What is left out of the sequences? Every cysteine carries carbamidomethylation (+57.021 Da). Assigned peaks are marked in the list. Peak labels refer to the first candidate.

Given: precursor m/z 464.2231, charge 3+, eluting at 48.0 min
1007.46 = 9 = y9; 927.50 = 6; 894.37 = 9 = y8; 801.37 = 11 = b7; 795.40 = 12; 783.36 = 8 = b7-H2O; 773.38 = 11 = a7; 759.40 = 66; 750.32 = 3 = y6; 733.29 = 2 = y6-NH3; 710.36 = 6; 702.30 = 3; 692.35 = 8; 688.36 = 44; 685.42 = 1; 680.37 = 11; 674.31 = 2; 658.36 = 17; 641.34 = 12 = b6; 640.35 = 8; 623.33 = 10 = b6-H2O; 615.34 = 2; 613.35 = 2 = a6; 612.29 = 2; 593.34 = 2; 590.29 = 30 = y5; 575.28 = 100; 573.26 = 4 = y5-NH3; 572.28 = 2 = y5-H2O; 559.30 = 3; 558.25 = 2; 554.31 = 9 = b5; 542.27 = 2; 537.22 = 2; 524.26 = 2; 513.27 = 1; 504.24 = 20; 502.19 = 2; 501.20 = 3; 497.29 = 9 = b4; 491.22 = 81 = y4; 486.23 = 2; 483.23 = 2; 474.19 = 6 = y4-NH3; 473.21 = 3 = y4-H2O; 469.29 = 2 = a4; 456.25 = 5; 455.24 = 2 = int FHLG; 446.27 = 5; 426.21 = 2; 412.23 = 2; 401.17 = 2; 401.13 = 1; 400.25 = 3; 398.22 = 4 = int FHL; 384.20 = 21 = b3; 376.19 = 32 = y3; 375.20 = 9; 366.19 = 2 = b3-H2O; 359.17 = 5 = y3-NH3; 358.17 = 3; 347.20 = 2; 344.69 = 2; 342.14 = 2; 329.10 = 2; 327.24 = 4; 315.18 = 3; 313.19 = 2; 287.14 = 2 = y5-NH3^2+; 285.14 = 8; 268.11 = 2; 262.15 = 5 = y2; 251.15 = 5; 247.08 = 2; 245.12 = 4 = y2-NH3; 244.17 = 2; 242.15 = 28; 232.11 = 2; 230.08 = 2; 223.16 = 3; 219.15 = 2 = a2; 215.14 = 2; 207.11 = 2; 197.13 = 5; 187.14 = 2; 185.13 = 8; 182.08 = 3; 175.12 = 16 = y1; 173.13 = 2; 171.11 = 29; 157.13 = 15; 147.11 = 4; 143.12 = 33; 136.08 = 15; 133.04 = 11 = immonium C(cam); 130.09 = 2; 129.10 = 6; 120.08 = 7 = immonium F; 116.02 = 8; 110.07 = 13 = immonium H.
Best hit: VFHLGSCVDNSR
Match confidence: firm, 99%
Runners-up: n/a
PTMs: only the fixed ones
Elemental formula: C58H91N19O19S
Calculated monoisotopic mass: 1389.6459 Da
Error: +1.1 ppm
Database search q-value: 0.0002
Observed mass: 1389.647 Da
Stretches of unproven order: V1-H3

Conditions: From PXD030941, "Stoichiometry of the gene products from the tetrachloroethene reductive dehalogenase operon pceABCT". Proteolytic enzyme: trypsin. Data acquired on Orbitrap Exploris 480.